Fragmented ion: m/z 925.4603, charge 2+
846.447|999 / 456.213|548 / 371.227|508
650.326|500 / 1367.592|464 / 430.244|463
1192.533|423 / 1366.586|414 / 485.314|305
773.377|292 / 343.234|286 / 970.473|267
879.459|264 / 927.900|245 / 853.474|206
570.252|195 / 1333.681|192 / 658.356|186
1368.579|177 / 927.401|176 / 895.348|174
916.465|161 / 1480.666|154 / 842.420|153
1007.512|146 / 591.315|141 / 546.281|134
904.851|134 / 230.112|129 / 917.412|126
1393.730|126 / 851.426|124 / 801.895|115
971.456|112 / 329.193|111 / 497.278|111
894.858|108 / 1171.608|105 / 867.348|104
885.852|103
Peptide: SLGLIC(+71.04)DGC(+71.04)PVGYTGPR [0.99]
Modifications: propionamide on C6 and propionamide on C9; Chemical formula: C79H128N22O25S2; Calculated mass: 1848.8862 Da; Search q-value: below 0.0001; From protein: Laminin subunit alpha-2 (LAMA2, P24043); Location: 827-843; Organism: Homo sapiens; Order not fixed by the main ion series: S1-L4, G8-C9, P10-V11, G12-Y13, G15-R17
Peak assignments: 329.19 -> y3 | 343.23 -> a4 | 371.23 -> b4 | 430.24 -> y4 | 650.33 -> y6 | 658.36 -> b6 | 773.38 -> b7 | 846.45 -> y8 | 1192.53 -> y11 | 1366.59 -> y12 | 1367.59 -> y12 M+1

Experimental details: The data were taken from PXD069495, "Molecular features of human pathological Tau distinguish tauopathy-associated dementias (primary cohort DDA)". Species sampled: Homo sapiens. The sample: material: cerebral cortex; clinical group: chronic traumatic encephalopathy; extract: sarkosyl-insoluble fraction. Protein cleavage by trypsin. The instrument used was timsTOF Pro.